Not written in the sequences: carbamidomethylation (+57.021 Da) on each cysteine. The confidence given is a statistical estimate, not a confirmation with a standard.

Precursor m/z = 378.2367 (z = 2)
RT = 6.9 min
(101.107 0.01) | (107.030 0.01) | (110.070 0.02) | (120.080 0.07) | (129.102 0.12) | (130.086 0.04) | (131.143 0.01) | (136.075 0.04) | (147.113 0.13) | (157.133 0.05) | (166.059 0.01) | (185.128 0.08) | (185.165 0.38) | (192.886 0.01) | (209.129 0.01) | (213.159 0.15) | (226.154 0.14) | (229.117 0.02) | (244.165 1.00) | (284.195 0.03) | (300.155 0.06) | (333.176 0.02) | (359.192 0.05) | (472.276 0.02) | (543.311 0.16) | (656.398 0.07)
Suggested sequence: VLAIDPK
Chance of being right: 80%
Could also be: VLALDPK, probability 20%
These differ only by I and L, which have the same mass.
Fragment assignments under the best match: 101.107 (Imm-K), 129.102 (y1-H2O), 130.086 (y1-NH3), 147.113 (y1), 157.133 (internal LA-CO), 185.128 (internal LA), 185.165 (a2), 213.159 (b2), 226.154 (y2-H2O), 229.117 (internal ID), 244.165 (y2), 284.195 (b3), 300.155 (internal AID), 359.192 (y3), 472.276 (y4), 543.311 (y5), 656.398 (y6)

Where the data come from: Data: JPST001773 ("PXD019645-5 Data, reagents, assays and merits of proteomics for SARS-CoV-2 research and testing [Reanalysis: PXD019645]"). Digested with trypsin. The mass spectrometer used for acquisition was Orbitrap Fusion Lumos.